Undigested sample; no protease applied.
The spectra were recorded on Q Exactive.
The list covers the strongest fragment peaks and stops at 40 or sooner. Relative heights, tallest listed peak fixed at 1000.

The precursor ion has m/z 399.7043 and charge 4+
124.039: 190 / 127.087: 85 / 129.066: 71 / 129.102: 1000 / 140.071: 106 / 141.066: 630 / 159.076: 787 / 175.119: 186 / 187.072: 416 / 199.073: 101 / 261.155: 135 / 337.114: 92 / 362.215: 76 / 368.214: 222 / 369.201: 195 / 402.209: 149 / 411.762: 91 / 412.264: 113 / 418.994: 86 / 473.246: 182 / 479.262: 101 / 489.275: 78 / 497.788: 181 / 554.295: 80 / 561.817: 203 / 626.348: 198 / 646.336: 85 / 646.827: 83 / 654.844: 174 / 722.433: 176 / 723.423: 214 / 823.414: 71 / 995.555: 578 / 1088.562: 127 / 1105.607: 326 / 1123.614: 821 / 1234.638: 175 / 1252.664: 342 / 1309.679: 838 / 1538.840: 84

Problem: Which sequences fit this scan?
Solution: GETGEQGDRGIKGHR-(-0.98)
Certainty: high

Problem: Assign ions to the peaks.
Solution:
159.076	a2
187.072	b2
1105.607	y10-NH3
368.214	y3
561.817	y10^2
497.788	y9^2
1234.638	y11-NH3
654.844	y12^2
411.762	y7^2
646.336	y12-NH3^2
489.275	y9-NH3^2

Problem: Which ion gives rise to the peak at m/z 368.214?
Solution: The peak at m/z 368.214 is assigned to y3, which represents the last 3 residues (GHR), charge 1+.

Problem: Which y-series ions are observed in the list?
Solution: y3, y7, y9, y10 and y12.

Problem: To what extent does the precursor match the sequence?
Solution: Computed m/z 399.7054, giving -2.7 ppm error.

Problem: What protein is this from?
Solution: Collagen alpha-1(I) chain (COL1A1, P02452), residues 1097 to 1111.